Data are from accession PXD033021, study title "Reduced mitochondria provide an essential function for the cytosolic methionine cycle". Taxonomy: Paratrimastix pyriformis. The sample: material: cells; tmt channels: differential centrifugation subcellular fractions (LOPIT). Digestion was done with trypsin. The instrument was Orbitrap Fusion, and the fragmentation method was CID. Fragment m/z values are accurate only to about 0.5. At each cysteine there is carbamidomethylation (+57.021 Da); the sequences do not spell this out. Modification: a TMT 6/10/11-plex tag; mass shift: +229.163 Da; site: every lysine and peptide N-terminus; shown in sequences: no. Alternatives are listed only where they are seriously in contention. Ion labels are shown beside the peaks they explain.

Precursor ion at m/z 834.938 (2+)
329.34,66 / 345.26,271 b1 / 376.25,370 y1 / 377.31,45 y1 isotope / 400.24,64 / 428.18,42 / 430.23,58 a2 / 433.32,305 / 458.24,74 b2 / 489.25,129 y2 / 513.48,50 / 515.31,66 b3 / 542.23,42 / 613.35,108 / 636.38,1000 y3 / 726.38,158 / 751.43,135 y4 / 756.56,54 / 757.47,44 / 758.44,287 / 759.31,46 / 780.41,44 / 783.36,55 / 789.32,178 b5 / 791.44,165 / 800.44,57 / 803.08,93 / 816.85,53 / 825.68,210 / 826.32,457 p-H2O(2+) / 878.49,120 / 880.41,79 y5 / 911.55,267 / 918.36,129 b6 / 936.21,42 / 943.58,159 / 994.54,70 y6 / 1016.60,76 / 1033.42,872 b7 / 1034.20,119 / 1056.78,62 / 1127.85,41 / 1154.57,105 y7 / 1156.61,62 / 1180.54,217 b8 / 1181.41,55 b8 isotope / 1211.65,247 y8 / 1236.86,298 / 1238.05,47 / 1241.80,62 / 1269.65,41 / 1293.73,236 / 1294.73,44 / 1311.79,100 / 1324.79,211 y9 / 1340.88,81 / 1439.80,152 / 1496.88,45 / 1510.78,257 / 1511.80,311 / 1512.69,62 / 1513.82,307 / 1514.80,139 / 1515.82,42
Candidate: DLGCNEDFIK
Match confidence: 99%
Protein: Clathrin heavy chain (PAPYR_10260, A0ABQ8U846); Protein positions: 814-823; Organism: Paratrimastix pyriformis; Observed mass: 1667.861 Da; Specificity: one end was not made by the enzyme; Residues the ladder does not order: none